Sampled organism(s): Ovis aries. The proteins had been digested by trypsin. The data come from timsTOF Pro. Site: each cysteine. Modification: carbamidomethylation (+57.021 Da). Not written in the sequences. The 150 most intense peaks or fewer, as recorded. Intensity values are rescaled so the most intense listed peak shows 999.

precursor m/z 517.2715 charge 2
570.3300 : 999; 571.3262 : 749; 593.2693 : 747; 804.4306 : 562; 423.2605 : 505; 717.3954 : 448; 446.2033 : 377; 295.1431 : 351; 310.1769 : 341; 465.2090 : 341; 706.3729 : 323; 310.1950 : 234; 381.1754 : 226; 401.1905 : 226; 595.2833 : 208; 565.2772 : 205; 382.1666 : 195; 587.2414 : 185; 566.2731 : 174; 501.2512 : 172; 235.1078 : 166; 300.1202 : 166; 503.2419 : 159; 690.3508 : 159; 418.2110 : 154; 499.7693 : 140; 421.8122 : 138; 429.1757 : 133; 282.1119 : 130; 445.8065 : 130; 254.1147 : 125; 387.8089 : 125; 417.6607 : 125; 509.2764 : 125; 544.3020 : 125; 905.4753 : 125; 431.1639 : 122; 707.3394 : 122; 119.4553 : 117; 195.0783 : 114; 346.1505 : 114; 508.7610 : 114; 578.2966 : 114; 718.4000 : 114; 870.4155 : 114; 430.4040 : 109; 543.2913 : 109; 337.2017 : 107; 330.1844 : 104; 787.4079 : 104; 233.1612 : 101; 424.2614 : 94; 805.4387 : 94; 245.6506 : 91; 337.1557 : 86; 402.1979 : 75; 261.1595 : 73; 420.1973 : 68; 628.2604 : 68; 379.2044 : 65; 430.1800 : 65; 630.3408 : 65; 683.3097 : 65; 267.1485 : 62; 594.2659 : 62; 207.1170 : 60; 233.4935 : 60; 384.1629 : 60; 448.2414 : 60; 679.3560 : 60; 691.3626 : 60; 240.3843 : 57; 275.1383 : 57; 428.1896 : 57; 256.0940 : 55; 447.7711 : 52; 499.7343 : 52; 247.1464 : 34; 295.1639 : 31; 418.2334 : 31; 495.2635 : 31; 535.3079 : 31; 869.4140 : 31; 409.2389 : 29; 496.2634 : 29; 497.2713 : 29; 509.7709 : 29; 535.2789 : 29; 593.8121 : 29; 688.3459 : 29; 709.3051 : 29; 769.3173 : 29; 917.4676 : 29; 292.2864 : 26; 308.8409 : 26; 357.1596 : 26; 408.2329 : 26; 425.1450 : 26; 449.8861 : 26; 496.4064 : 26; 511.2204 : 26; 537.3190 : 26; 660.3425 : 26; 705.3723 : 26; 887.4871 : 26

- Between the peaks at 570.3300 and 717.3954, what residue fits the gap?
  gap=147.0654; residue=phenylalanine (F); residue mass=147.0684

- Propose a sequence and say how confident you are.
  QTSFFLYK
Probability correct: 0.99
Runners-up: none found

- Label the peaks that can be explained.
  y2+ 310.1769
y3+ 423.2605
y4+ 570.3300
y5+ 717.3954
y6+ 804.4306
y7+ 905.4753
y6-NH3+ 787.4079
b3-NH3+ 300.1202
b4-H2O+ 446.2033
b5-H2O+ 593.2693
b6-NH3+ 707.3394
b7-H2O+ 869.4140
parent-NH3++ 508.7610
int SFFL 495.2635
y3+ iso1 424.2614
y5+ iso1 718.4000
y6+ iso1 805.4387

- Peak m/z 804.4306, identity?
  m/z 804.4306 is labelled y6+, which refers to the last 6 residues (SFFLYK), charge 1+.

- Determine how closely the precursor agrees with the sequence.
  The m/z should be 517.2713 in theory, so the error is +0.4 ppm.

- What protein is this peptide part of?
  Aryl hydrocarbon receptor nuclear translocator (JEQ12_000816, A0A836D8A4), residues 1274 to 1281; the same sequence is also encoded elsewhere (other genes: 1).